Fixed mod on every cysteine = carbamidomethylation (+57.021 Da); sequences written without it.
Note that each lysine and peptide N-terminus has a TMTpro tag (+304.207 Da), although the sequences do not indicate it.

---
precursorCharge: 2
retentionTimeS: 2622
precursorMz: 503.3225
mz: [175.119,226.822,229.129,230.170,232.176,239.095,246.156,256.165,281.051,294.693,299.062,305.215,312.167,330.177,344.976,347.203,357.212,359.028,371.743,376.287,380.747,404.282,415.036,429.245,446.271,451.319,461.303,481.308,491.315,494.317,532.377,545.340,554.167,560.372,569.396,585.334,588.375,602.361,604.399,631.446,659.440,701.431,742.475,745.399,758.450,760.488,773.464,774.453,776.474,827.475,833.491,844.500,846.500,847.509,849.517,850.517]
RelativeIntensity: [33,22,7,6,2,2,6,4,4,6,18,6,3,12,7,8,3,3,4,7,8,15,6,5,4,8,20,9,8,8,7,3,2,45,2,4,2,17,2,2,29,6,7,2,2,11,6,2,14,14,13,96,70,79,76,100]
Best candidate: VGVVTAR
Estimated confidence: 99%
Formula: C38[13C]7H81N11[15N]2O12
Precursor mass error: +0.1 ppm
Intensity explained: 30%
Cleavages seen: 6 of 6
From protein: 6,7-dimethyl-8-ribityllumazine synthase (ribH, P61720)
Precursor neutral mass: 1004.630 Da
Stretches of unproven order: none
Ion assignments: y1 = 175.119; y2-NH3 = 229.129; y2 = 246.156; internal GVV = 256.165; whole tag = 305.215; y3-NH3 = 330.177; y3 = 347.203; internal GVVT = 357.212; a1 = 376.287; b1 = 404.282; y4-NH3 = 429.245; y4 = 446.271; b2 = 461.303; prec-H2O(2+) = 494.317; a3 = 532.377; y5 = 545.340; b3 = 560.372; y6-NH3 = 585.334; y6 = 602.361; a4 = 631.446; b4 = 659.440; b5-H2O = 742.475; b5 = 760.488

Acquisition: Species of origin: Bdellovibrio bacteriovorus HD100. The peptides come from proteins digested with trypsin. Mass spectrometer used: Orbitrap Fusion Lumos.